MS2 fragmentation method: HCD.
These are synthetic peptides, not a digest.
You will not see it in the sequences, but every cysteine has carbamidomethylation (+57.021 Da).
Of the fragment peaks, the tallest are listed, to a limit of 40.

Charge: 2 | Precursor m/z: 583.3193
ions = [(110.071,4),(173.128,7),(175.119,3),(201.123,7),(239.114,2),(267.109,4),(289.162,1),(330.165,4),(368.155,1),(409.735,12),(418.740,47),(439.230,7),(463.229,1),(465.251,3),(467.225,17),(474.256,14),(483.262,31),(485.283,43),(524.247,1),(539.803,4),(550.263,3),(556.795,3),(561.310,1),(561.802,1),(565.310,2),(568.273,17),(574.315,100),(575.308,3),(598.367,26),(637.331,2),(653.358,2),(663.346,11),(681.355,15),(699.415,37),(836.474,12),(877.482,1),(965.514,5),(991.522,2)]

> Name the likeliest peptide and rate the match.
SLEHTLPVNR [99%]

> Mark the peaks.
y1 at 175.119 | y2 at 289.162 | y4 at 485.283 | y5 at 598.367 | y6 at 699.415 | y7 at 836.474 | y7^2 at 418.740 | y8 at 965.514 | y8^2 at 483.262 | y9^2 at 539.803 | b2 at 201.123 | b3 at 330.165 | b4 at 467.225 | b5 at 568.273 | b6 at 681.355 | b8 at 877.482 | b9 at 991.522 | y7-18^2 at 409.735 | y8-18^2 at 474.256 | b5-18 at 550.263 | b6-18 at 663.346 | a2 at 173.128 | a4 at 439.230 | a6 at 653.358 | precursor-18^2 at 574.315 | HT internal at 239.114 | EH internal at 267.109 | EHT internal at 368.155 | immonium H at 110.071